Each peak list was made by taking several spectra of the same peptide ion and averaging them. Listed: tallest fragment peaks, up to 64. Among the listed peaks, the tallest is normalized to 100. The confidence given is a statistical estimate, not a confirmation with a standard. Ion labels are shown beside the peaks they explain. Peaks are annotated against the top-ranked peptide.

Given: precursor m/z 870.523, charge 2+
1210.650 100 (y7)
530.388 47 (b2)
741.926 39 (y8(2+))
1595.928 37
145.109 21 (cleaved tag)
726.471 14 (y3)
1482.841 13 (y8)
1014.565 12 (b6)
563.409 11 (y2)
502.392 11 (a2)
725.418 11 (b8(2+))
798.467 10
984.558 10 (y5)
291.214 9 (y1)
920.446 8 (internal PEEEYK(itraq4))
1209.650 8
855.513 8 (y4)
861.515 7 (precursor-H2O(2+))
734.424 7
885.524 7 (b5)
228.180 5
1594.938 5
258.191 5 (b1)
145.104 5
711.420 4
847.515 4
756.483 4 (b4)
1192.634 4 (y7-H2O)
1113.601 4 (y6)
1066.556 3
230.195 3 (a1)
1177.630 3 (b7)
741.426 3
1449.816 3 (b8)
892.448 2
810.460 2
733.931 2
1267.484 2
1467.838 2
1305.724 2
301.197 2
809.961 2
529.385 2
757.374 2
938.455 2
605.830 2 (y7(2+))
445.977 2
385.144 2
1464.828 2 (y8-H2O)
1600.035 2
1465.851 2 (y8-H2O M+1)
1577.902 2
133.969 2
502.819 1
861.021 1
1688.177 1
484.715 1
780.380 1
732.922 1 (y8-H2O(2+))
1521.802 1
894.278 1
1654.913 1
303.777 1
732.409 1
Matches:
1. (itraq4)-IK(itraq4)PEEEYK(itraq4)K(itraq4)	very high, 99%
Mods: an iTRAQ 4-plex tag on the N-terminus, an iTRAQ 4-plex tag on K2, an iTRAQ 4-plex tag on K8 and an iTRAQ 4-plex tag on K9; Calculated mass: 1739.0316 Da; Matched intensity: 72%; Order not shown by the fragments: none

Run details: Derived from Plasmodium falciparum. Precursor fragmentation: HCD.